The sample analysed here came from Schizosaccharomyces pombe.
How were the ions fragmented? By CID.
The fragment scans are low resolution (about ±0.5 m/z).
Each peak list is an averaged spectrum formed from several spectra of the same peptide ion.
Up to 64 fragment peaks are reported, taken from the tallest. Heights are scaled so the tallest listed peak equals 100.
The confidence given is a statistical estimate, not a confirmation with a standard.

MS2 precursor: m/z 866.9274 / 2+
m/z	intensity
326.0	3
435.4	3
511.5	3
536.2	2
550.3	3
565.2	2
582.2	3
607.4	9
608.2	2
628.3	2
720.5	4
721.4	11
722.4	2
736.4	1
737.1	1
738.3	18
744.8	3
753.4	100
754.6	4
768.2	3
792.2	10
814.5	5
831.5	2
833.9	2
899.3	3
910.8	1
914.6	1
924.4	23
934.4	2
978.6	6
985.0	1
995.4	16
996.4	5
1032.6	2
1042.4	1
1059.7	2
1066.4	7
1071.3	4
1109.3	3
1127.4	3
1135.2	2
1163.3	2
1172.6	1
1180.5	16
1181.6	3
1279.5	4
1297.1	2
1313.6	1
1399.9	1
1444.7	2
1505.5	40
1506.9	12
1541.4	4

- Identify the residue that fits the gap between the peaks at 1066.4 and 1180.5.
  The residue matching the gap of 114.1 is asparagine (N), residue mass 114.0.

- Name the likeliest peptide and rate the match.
  1. QVPEVNAAWMGDFIR	99%

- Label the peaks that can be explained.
  435.4 (y(3)), 536.2 (b(5)-NH3), 550.3 (y(4)), 607.4 (y(5)), 721.4 (b(7)-NH3 or y(6)-NH3), 738.3 (y(6) or b(7)), 753.4 (y(13)++), 792.2 (b(8)-NH3), 924.4 (y(7)), 995.4 (y(8) or b(9)), 1066.4 (y(9)), 1109.3 (b(10)-NH3), 1180.5 (y(10)), 1181.6 (y(10) 13C), 1279.5 (y(11)), 1505.5 (y(13))